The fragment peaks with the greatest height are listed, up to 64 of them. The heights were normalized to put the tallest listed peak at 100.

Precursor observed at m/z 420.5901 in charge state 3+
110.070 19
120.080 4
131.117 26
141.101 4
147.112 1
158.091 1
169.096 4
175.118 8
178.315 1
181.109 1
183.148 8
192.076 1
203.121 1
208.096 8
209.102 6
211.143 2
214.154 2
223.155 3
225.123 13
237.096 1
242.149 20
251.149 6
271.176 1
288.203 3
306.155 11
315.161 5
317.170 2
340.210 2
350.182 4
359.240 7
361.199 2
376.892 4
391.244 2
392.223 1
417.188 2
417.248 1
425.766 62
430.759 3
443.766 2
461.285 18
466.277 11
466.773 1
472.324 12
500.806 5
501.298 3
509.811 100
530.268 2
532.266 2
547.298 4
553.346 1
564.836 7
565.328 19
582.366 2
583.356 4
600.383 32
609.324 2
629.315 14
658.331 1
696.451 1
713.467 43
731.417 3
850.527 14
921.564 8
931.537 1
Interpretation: LQPAHLQLALR 99%
Monoisotopic mass: 1258.7510 Da
Bonds covered: 9 of 10
Precursor neutral mass: 1258.748 Da
Stretches of unproven order: L1-Q2
Peak identities:
y9^2: 509.811
y7^2: 425.766
y6: 713.467
y5: 600.383
b2: 242.149
immonium H: 110.070
y10-NH3^2: 565.328
y8^2: 461.285
y7: 850.527
b2-NH3: 225.123
y4: 472.324
int(PAH): 306.155
y8: 921.564
y1: 175.118
y3: 359.240
int(AH): 209.102
int(HL): 251.149
b5: 547.298
int(PA-CO): 141.101
int(PA): 169.096
y5-NH3: 583.356
int(HL-CO): 223.155
y9-NH3^2: 501.298
y2: 288.203
y9^3: 340.210
a2: 214.154
b5-NH3: 530.268
y1-NH3: 158.091
y2-NH3: 271.176
int(AH-CO): 181.109

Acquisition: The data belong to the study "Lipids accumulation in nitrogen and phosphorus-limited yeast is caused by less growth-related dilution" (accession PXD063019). Organisms in this study: Yarrowia lipolytica and Rhodotorula toruloides. Sample conditions: strain: IFO0880; material: cells; method: label-free data-dependent acquisition, Orbitrap Fusion Lumos. For digestion, trypsin was used. Fragmentation type: HCD.